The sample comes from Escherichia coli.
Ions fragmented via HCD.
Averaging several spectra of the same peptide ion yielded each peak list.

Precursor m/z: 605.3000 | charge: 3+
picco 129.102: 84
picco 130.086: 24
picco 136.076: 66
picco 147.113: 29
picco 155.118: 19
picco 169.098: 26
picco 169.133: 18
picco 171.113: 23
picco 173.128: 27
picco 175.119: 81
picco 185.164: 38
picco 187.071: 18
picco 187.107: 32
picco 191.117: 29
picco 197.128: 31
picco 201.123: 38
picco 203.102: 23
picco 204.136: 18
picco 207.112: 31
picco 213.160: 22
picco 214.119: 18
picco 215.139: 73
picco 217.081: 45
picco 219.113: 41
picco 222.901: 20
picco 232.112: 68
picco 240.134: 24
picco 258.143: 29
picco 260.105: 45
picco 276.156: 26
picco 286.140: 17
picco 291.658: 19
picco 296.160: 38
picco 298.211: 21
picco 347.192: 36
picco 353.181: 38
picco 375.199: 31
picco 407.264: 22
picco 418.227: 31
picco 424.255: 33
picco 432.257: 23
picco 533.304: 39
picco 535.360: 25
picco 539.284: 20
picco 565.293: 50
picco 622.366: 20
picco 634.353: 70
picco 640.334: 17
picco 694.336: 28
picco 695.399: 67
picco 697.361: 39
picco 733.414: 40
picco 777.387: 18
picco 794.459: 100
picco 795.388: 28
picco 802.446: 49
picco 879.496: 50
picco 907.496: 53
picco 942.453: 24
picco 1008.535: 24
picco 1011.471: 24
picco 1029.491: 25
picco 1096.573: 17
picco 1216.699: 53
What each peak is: y1+ 147.113; y2+ 276.156; y3+ 347.192; y4+ 418.227; y5+ 565.293; y6+ 694.336; y7+ 795.388; y8+ 942.453; y9+ 1029.491; y1-H2O+ 129.102; y1-NH3+ 130.086; y2-H2O+ 258.143; y7-H2O+ 777.387; y9-H2O+ 1011.471; b3-H2O+ 296.160; b4-H2O+ 353.181; b6-H2O+ 539.284; a2+ 215.139
Leading candidate: ELAGVSEVSFTEFAAEK - 0.99
Calculated mass: 1812.8782 Da
Intensity explained: 28%
Backbone bonds with an ion: 9 of 16
Source protein: Nucleoid-associated protein YejK (yejK, P33920)